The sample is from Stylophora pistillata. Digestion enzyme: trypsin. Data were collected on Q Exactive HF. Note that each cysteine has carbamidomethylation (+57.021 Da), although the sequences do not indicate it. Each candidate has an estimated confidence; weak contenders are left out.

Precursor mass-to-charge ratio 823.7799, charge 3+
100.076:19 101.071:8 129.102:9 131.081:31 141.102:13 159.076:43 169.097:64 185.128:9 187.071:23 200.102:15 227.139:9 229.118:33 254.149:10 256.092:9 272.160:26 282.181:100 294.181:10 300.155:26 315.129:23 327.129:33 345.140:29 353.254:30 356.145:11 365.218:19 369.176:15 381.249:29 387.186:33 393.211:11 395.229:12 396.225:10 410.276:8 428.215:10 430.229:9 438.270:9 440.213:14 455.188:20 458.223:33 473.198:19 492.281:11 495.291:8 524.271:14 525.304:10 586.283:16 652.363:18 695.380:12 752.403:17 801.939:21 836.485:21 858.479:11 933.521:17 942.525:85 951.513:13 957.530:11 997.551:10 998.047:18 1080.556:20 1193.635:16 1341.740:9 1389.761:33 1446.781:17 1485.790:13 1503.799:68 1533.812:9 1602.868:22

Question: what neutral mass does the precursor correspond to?
Using (m/z − 1.00728) × 3, the mass is 2468.318 Da.

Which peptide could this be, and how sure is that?
SAIDAQPALVGGPVLEDALKETFK (high)

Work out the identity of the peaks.
282.18: int PAL; 942.53: y18++; 1503.80: y14; 169.10: int PA; 159.08: b2; 229.12: int ID; 387.19: b4; 1389.76: b15; 458.22: b5; 131.08: a2; 381.25: int PALV; 272.16: b3; 300.16: int AID; 315.13: int DAQ; 187.07: int DA; 1602.87: y15; 836.49: y7; 801.94: y15++; 1080.56: b12; 998.05: y19-NH3++; 652.36: y5; 1446.78: y13; 752.40: y14++; 586.28: b6; 1193.64: y10; 200.10: int AQ; 369.18: b4-H2O; 524.27: y4; 440.21: b5-H2O; 1485.79: y14-H2O; 141.10: int PA-CO; 951.51: y8; 395.23: y3; 695.38: y12++; 858.48: y16++; 294.18: y2; 254.15: b3-H2O; 997.55: y19-H2O++; 428.22: int IDAQ; 185.13: int AI; 129.10: y1-H2O; 430.23: a5; 438.27: int PALVG; 101.07: immonium Q; 495.29: int PALVGG

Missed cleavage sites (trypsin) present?
The number of missed sites is 1: after K20.